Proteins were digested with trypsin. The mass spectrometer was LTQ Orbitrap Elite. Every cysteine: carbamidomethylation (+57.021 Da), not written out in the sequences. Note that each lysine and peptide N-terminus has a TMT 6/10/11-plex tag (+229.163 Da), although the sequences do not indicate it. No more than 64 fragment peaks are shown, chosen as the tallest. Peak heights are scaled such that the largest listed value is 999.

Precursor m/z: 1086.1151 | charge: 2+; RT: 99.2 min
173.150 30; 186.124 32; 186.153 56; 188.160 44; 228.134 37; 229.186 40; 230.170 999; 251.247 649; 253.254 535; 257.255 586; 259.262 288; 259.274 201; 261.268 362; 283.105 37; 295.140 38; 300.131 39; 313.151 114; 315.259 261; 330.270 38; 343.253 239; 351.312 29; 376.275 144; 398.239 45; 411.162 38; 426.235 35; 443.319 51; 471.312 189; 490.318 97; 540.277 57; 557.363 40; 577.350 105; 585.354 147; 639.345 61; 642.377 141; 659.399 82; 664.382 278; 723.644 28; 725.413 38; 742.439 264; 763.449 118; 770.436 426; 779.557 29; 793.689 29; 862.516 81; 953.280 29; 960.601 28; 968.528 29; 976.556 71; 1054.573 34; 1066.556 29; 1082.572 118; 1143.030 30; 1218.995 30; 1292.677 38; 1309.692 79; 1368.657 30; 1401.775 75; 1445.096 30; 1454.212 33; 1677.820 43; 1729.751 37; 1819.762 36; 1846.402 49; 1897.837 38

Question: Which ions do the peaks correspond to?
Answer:
ion	m/z
y1+	376.275
y2+	490.318
y3+	577.350
y4+	664.382
y5+	763.449
y6+	862.516
y7+	976.556
y11+	1401.775
b1+	343.253
b2+	471.312
b3+	585.354
b4+	642.377
b5+	770.436
b7+	968.528
b8+	1082.572
b10+	1309.692
b10-NH3+	1292.677
a1+	315.259
a2+	443.319
a3+	557.363
a5+	742.439
internal-PTN-H2O	295.140
internal-QNG	300.131
internal-PTN	313.151
internal-PTNI	426.235
internal-PTNIN	540.277
internal-PTNINV	639.345
intact tag	230.170

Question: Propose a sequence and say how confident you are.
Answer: IQNGQPTNINVVSSNK (0.99)